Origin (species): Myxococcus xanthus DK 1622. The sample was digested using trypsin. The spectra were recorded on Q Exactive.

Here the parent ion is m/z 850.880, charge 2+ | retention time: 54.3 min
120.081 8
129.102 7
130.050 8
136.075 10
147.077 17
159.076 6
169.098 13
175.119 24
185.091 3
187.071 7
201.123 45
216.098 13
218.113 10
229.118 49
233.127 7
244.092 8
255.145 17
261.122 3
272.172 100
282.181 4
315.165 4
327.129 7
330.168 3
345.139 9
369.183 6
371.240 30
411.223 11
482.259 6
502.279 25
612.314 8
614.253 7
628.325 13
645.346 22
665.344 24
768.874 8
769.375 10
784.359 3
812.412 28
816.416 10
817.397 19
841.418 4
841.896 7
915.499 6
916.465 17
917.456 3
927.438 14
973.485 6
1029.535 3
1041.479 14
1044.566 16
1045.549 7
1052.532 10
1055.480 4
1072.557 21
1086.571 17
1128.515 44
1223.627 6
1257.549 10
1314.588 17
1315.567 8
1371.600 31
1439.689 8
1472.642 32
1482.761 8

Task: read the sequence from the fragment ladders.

The neutral mass of the precursor (m/z 850.880, 2+) is 1699.745 Da.

y series, C-terminal end first, starting from the mass of water plus a proton (19.018):
y1 175.119: +156.101 = R
y2 272.172: +97.053 = P
y3 371.240: +99.068 = V
y4 502.279: +131.039 = M
y5 665.344: +163.065 = Y
y6 812.412: +147.068 = F
y7 927.438: +115.026 = D
y8 1041.479: +114.041 = N
y9 1128.515: +87.036 = S
y10 1257.549: +129.034 = E
y11 1314.588: +57.039 = G
y12 1371.600: +57.012 = G
y13 1472.642: +101.042 = T
Final y -> MH+: 228.11 = possibly D + L/I, or E + V, or M + P

Take a proton (1.007) as the start and read the b series from the N-terminus:
b2 229.118: +228.111 = possibly D + L/I, or E + V, or M + P
b3 330.168: +101.050 = T

Result: [228.111 Da]TGGESNDFYMVPR, incomplete where a mass is shown.

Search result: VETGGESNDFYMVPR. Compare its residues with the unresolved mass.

- VE: calculated 228.111, observed 228.111
Calculated mass 1699.751 Da; observed 1699.745 Da.

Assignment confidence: firm, 99%
Fragment assignments:
120.081 imm. F
136.075 imm. Y
159.076 int TG
175.119 y1
187.071 int GE
201.123 a2
216.098 int TGG
229.118 b2
244.092 int GGE
255.145 y2-NH3
272.172 y2
330.168 b3
345.139 int ETGG
371.240 y3
502.279 y4
665.344 y5
812.412 y6
927.438 y7
1041.479 y8
1128.515 y9
1257.549 y10
1314.588 y11
1371.600 y12
1472.642 y13
Another precursor seems to contribute: YPSEHGIVGDGWLNR (2+), giving b2 261.122, b5 614.253, y5 645.346, b7 784.359, y7 817.397, y8 916.465, b10 1055.480, y10 1086.571, y11 1223.627